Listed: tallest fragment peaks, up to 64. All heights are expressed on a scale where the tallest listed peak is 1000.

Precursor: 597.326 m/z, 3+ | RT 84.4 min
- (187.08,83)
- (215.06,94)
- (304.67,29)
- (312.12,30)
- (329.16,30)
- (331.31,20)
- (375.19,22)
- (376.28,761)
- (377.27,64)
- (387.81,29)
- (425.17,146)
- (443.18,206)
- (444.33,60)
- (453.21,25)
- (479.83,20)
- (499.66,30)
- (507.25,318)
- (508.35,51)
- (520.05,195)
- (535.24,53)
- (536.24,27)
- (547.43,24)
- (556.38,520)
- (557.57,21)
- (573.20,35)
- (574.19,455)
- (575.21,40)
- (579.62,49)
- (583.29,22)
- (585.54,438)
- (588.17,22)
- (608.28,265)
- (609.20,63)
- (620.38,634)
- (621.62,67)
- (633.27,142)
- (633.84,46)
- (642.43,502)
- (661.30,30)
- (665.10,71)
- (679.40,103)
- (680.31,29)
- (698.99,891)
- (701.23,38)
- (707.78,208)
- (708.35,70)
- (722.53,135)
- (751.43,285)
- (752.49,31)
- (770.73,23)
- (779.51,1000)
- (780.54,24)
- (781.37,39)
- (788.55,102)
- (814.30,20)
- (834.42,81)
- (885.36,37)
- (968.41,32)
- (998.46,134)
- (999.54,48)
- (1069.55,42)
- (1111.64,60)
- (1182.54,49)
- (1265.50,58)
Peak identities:
a2: 187.08
b2: 215.06
y3²⁺: 304.67
b3-NH3: 312.12
b3: 329.16
y1: 376.28
y1 13C: 377.27
b8²⁺: 443.18
y7-H2O²⁺: 479.83
b9²⁺: 499.66
y2: 507.25
y2 13C: 508.35
b10²⁺: 556.38
b5: 573.20
y3: 608.28
y3 13C: 609.20
b12-H2O²⁺: 633.27
b12²⁺: 642.43
y4-H2O: 661.30
y4: 679.40
y4 13C: 680.31
b13-H2O²⁺: 698.99
b6: 701.23
b13²⁺: 707.78
y11-H2O²⁺: 722.53
y12-H2O²⁺: 779.51
y12²⁺: 788.55
b7: 814.30
b8: 885.36
b9: 998.46
b9 13C: 999.54
b10: 1111.64
b11: 1182.54
Candidate: DVNDEQLALIATMK(tmt) - 99%
Bond coverage: 11 of 13; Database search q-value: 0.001; Residues whose order the peaks leave open: D1-V2, D4-E5

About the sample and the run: The sample derives from Escherichia coli. Experimental condition: strain: DH5-alpha; material: cell lysate digest; medium: LB broth. Digestion was done with trypsin. The measurements used Orbitrap Fusion as the mass spectrometer and CID for fragmentation. Fragment masses are of low resolution, good to about 0.5 m/z.